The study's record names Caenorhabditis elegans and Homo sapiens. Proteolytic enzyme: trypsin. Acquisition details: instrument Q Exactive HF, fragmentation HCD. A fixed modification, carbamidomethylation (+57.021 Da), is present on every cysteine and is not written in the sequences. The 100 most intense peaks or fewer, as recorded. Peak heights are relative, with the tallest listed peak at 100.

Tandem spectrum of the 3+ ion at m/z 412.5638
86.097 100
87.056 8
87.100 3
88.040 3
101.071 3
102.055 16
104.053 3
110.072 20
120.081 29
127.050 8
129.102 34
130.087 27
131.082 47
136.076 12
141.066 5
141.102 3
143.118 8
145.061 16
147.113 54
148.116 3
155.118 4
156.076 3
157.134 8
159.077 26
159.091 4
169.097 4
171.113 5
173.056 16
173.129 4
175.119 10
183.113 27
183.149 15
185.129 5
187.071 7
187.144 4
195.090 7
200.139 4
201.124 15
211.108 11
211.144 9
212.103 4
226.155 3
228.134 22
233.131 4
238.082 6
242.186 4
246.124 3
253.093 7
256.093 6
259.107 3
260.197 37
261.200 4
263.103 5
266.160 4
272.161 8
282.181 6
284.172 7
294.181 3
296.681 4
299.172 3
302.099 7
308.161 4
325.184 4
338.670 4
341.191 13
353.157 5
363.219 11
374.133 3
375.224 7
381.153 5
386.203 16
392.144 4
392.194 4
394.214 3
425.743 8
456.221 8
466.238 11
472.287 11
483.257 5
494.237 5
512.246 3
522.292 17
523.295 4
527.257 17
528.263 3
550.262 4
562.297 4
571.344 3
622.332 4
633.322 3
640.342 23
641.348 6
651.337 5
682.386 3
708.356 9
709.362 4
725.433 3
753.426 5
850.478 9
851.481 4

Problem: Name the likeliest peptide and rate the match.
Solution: SAINPLLADGHK
Probability correct: 99%

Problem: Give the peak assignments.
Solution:
86.097,L/I immonium
147.113,y_1+
131.082,a_2+
129.102,y_1-H2O+
130.087,y_1-NH3+
159.077,b_2+
640.342,y_6+
228.134,int. IN
110.072,H immonium
527.257,y_5+
145.061,int. DG-CO
386.203,b_4+
173.056,int. DG
183.149,int. PL-CO
341.191,y_3+
850.478,y_8+
211.144,int. PL
456.221,y_4+
425.743,y_8++
87.056,N immonium
272.161,b_3+
157.134,int. AI-CO
187.071,int. AD
195.090,int. GH
284.172,y_2+
641.348,y_6+ isotope
141.066,b_2-H2O+
483.257,b_5+
381.153,int. ADGH
185.129,int. AI
753.426,y_7+
266.160,y_2-H2O+
622.332,y_6-H2O+
200.139,int. IN-CO
851.481,y_8+ isotope
212.103,int. NP
528.263,y_5+ isotope
87.100,L/I immonium isotope
88.040,D immonium
299.172,int. AIN
148.116,y_1+ isotope

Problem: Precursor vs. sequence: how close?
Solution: Calc. m/z 412.5629, error +2.1 ppm.

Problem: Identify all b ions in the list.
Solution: b2, b3, b4 and b5.